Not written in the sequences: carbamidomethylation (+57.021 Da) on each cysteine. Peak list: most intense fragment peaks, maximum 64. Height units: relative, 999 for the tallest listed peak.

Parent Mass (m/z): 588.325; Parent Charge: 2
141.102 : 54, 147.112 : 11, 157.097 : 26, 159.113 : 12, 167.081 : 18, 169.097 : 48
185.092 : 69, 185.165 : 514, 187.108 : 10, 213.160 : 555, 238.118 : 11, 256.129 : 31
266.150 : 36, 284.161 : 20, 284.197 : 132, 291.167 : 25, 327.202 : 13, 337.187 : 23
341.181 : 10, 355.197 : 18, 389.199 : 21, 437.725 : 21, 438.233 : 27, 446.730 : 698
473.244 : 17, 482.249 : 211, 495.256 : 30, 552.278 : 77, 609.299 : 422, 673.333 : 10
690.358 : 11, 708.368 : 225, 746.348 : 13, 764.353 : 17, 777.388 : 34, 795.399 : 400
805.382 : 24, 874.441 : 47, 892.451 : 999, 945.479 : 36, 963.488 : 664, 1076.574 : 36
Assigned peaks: 147.112 y1 | 291.167 y3 | 438.233 y4 | 495.256 y5 | 552.278 y6 | 609.299 y7 | 708.368 y8 | 795.399 y9 | 892.451 y10 | 446.730 y10^2 | 963.488 y11 | 482.249 y11^2 | 1076.574 y12 | 213.160 b2 | 284.197 b3 | 690.358 y8-H2O | 777.388 y9-H2O | 389.199 y9-H2O^2 | 874.441 y10-H2O | 437.725 y10-H2O^2 | 945.479 y11-H2O | 473.244 y11-H2O^2 | 185.165 a2 | 141.102 int. AP-CO | 157.097 int. VG | 159.113 int. SV-CO | 167.081 int. PS-H2O | 169.097 int. AP | 185.092 int. PS | 187.108 int. SV | 238.118 int. APS-H2O | 256.129 int. APS | 266.150 int. PSV-H2O | 284.161 int. PSV | 341.181 int. PSVG | 355.197 int. APSV
Best hit: VIAPSVGGGFGSK
P(correct): 99%
Mods: none
Monoisotopic mass: 1174.6346 Da
Intensity explained: 98%
Backbone bonds with an ion: 11 of 12
Measured neutral mass: 1174.635 Da
Order not shown by the fragments: G11-S12

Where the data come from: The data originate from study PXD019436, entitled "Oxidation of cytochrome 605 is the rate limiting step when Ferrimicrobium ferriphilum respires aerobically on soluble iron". The sample originates from Ferrimicrobium acidiphilum DSM 19497. Recorded for this sample: run type: fraction series; strain: DSM 19497; material: cells; fraction: basic reverse phase fraction 11. Proteins were proteolysed with trypsin. MS/MS on Orbitrap Fusion, fragmentation by HCD.